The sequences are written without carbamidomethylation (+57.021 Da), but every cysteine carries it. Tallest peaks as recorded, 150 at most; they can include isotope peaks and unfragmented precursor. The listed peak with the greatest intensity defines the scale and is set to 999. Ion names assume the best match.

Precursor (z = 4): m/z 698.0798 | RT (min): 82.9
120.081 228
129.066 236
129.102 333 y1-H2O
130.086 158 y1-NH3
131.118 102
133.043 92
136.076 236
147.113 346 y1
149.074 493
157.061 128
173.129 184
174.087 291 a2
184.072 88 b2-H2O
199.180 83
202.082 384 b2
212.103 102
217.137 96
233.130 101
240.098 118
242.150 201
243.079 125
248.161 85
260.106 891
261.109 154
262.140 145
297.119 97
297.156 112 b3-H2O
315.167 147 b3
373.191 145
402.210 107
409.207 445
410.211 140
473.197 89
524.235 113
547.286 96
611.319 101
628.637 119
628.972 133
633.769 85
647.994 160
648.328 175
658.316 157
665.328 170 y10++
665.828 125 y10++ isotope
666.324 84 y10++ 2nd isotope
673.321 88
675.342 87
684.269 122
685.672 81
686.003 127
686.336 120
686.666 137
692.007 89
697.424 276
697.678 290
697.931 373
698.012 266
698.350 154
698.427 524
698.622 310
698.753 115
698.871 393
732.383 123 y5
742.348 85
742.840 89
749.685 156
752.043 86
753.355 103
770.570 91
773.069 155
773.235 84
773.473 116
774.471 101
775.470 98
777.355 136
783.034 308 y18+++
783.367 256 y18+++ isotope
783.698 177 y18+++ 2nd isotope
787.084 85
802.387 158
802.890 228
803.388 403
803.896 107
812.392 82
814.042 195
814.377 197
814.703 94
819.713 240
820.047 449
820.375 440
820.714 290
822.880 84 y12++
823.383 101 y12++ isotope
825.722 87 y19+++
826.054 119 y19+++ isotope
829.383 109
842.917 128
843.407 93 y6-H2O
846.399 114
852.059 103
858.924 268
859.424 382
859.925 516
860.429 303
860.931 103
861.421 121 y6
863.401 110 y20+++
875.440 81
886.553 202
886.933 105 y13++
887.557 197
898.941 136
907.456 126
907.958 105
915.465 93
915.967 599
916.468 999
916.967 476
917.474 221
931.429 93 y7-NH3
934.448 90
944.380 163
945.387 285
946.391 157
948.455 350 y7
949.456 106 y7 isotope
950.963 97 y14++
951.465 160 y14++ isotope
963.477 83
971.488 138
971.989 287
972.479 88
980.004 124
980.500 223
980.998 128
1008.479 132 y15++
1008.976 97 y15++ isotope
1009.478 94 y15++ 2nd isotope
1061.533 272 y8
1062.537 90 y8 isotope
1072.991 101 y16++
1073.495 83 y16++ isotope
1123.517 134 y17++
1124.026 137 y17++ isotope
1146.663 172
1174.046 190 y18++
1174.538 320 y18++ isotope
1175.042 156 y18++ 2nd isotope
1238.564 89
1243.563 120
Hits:
1. NSLQTTEDQKWEHMLSEWNREK (prob. 99%)
Molecular formula: C119H181N35O41S
Bond coverage: 15 of 21
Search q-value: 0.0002
Protein: Nuclear pore protein (LOC113493212, A0A7E5VEY7)
Order not shown by the fragments: N1-S2, W11-E12, H13-M14, W18-E21

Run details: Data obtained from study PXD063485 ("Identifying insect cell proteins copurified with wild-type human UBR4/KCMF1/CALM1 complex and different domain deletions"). organism=Trichoplusia ni. Experimental condition: strain: High Five cells; material: purified recombinant human UBR4/KCMF1/CALM1 complex with copurified insect proteins; extract: HisTrap affinity and size-exclusion purification. Proteolytic enzyme: trypsin. Acquisition details: instrument Orbitrap Exploris 480, fragmentation HCD.